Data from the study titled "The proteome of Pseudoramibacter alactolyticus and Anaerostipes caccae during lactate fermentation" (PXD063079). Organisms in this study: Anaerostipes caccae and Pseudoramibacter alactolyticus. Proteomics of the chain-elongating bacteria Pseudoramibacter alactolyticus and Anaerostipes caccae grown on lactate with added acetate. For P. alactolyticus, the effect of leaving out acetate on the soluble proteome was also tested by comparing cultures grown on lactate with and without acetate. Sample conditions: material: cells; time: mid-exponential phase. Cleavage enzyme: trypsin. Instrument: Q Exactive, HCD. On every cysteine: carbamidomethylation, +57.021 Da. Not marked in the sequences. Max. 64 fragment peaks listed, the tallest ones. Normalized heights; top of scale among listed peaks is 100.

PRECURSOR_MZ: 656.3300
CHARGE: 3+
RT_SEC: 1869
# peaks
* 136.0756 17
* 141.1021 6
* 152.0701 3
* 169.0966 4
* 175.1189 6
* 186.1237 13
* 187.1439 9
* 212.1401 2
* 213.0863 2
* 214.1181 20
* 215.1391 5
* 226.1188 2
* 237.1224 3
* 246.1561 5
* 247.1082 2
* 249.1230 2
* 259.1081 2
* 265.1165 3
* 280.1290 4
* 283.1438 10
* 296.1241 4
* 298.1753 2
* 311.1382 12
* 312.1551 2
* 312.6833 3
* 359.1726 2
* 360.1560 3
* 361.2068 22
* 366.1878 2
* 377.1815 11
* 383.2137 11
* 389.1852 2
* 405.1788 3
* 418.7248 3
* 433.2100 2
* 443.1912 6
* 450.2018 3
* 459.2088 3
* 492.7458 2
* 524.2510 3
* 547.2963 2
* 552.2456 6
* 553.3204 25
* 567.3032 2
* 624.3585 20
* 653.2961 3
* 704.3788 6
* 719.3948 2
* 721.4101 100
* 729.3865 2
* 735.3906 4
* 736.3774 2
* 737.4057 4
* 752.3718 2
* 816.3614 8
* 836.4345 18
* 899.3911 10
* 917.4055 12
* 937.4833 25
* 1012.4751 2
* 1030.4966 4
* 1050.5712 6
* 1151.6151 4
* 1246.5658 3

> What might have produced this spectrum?
M(+15.99)KEFTYTITDPAGIHAR 0.99

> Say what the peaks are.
[(175.1189, "y1"), (246.1561, "y2"), (383.2137, "y3"), (553.3204, "y5"), (624.3585, "y6"), (312.6833, "y6^2+"), (721.4101, "y7"), (361.2068, "y7^2+"), (836.4345, "y8"), (418.7248, "y8^2+"), (937.4833, "y9"), (1050.5712, "y10"), (1151.6151, "y11"), (405.1788, "b3"), (552.2456, "b4"), (653.2961, "b5"), (816.3614, "b6"), (917.4055, "b7"), (459.2088, "b7^2+"), (1030.4966, "b8"), (1246.5658, "b10"), (366.1878, "y3-NH3"), (704.3788, "y7-NH3"), (567.3032, "y11-H2O^2+"), (212.1401, "b2-CH4SO"), (259.1081, "b2-NH3"), (899.3911, "b7-H2O"), (450.2018, "b7-H2O^2+"), (1012.4751, "b8-H2O"), (377.1815, "a3"), (524.2510, "a4"), (141.1021, "PA-CO internal"), (169.0966, "PA internal"), (187.1439, "TI-CO internal"), (213.0863, "DP internal"), (215.1391, "TI internal"), (226.1188, "PAG internal"), (237.1224, "TY-CO internal"), (247.1082, "TY-H2O internal"), (249.1230, "FT internal"), (265.1165, "TY internal"), (547.2963, "PAGIHA internal"), (136.0756, "imm. Y")]

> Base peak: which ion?
The ion y7 gives the peak at m/z 721.4101; it corresponds to the last 7 residues (PAGIHAR), charge 1+.

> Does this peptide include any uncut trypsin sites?
1, namely after K2.

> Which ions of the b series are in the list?
b3, b4, b5, b6, b7, b8 and b10.